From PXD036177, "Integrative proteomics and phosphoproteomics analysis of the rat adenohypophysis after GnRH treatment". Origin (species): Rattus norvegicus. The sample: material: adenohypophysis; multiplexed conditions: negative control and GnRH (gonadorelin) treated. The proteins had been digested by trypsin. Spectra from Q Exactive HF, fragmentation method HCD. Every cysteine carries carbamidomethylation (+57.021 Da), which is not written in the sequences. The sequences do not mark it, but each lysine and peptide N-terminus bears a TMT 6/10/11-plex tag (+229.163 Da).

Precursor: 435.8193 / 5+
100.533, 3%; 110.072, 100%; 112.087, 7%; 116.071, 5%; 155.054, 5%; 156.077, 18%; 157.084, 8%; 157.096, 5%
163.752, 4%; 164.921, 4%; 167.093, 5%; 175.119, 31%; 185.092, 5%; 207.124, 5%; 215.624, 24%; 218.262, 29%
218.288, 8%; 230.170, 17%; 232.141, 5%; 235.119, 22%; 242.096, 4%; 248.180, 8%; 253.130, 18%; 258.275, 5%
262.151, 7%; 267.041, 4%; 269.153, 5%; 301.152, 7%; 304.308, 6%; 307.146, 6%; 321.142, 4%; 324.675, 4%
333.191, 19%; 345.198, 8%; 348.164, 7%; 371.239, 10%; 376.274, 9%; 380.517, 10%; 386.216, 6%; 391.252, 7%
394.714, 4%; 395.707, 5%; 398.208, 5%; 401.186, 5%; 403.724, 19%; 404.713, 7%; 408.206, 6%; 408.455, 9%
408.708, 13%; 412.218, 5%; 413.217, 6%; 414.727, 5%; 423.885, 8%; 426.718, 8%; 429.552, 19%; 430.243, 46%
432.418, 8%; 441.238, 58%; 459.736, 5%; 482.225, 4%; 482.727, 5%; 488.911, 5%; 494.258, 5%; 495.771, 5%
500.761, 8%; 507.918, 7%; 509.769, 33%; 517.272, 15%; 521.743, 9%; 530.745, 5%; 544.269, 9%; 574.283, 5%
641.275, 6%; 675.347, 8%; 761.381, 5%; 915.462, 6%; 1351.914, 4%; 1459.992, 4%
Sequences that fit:
  DAPRPDHPPHDGHSPASR - 99%
PTMs: only the fixed ones; Chemical formula: C89[13C]4H140N31[15N]O29; Precursor mass error: +1.5 ppm; Bond coverage: 13 of 17; Protein match: WD repeat domain 33 (Wdr33, A0ABK0M9S0); Taxon: Rattus norvegicus; Precursor neutral mass: 2174.060 Da; Residues the ladder does not order: A2-D6
Interpreted peaks:
ion	m/z
y_1 +R	175.119
y_2 +S	262.151
y_3 +A	333.191
y_4 +P	430.243
y_4^2+	215.624
y_5 +S	517.272
y_9^2+	482.225
y_10^2+ +P	530.745
b_1 +D	345.198
b_6^2+	441.238
b_7^2+ +H	509.769
b_10^2+ +PPH	675.347
b_11^3+ +D	488.911
b_12^2+ +G	761.381
b_12^3+	507.918
y_4-NH3	413.217
y_10-H2O^2+	521.743
b_7-H2O^2+	500.761
precursor-NH3^5+	432.418
internal SP-CO	157.096
internal SP	185.092
internal HP-CO	207.124
internal HP	235.119
internal PPHDGH	641.275
H immonium	110.072
R-NH3 immonium	112.087
cleaved tag	230.170
y_9^2+ iso1	482.727